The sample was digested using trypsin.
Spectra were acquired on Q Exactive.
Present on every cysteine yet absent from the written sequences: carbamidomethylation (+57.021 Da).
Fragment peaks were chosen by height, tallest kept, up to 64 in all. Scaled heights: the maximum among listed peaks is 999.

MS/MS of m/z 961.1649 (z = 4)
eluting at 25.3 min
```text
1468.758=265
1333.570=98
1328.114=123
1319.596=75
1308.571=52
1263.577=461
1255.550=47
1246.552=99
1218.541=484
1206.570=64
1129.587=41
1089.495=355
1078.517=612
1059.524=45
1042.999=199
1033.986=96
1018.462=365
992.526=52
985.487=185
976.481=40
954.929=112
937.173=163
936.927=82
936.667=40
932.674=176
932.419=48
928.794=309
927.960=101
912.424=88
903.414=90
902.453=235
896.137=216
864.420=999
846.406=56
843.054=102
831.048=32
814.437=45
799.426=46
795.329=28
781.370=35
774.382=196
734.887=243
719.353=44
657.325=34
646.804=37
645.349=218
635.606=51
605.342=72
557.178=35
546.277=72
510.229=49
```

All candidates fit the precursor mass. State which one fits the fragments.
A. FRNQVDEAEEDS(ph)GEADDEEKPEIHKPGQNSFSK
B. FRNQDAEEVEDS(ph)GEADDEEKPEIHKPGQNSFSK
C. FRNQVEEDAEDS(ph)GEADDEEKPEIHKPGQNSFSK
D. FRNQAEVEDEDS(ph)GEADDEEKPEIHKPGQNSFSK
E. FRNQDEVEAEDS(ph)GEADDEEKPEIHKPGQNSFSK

Final answer: C, FRNQVEEDAEDS(ph)GEADDEEKPEIHKPGQNSFSK. b and y ions matched in the spectrum: 17 for A, 16 for B, 19 for C, 16 for D and 17 for E.

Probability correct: 99%
Matched peaks: 546.277 = b4 | 605.342 = internal PEIHK | 645.349 = b5 | 657.325 = y17^3+ | 719.353 = y19^3+ | 734.887 = y13^2+ | 774.382 = b6 | 781.370 = y21^3+ | 846.406 = y8-H2O | 864.420 = y8 | 927.960 = y16^2+ | 936.667 = precursor-H3PO4^4+ | 976.481 = y17-H2O^2+ | 985.487 = y17^2+ | 992.526 = y9 | 1018.462 = b8 | 1033.986 = y18-H2O^2+ | 1042.999 = y18^2+ | 1078.517 = y19^2+ | 1089.495 = b9 | 1129.587 = y10 | 1218.541 = b10 | 1246.552 = y22-NH3^2+ | 1263.577 = y23-H3PO4^2+ | 1328.114 = y24-H3PO4^2+ | 1333.570 = b11 | 1468.758 = y13